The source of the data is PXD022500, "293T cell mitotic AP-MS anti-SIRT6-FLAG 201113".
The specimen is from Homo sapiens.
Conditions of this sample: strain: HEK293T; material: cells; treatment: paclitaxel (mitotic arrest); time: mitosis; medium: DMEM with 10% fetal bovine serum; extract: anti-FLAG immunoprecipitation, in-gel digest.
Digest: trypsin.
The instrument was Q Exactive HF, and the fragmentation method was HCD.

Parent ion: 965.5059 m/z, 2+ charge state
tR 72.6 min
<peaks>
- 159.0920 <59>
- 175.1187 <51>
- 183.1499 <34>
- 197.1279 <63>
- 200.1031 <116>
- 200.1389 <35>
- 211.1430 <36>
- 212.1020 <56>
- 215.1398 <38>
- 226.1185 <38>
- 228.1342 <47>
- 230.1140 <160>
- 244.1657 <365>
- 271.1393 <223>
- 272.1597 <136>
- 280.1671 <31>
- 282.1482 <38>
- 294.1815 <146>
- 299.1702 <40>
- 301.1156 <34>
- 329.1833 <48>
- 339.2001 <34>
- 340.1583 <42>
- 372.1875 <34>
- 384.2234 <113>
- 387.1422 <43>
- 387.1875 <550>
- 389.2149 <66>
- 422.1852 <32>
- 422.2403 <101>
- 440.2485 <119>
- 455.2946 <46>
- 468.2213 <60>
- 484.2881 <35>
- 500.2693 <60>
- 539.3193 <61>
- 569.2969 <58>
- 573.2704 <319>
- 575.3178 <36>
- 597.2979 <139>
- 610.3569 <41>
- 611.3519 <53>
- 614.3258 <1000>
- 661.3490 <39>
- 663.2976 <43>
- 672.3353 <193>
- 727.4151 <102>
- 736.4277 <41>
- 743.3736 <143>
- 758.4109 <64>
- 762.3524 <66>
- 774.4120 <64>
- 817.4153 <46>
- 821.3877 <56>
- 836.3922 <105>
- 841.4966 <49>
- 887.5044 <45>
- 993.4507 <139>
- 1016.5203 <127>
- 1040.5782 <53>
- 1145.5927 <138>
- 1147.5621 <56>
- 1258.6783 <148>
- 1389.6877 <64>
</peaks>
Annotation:
389.2149	y3
614.3258	y5
727.4151	y6
1040.5782	y9
1258.6783	y11
272.1597	b2
387.1875	b3
573.2704	b4
672.3353	b5
743.3736	b6
372.1875	y3-NH3
597.2979	y5-NH3
244.1657	a2
183.1499	internal IP-CO
211.1430	internal IP
226.1185	internal PQ
339.2001	internal IPQ
468.2213	internal PQNQ
159.0920	immonium W
Putative peptide: (+57.02)-TIDWVAFAEIIPQNQK (0.75)
Measured neutral mass: 1928.997 Da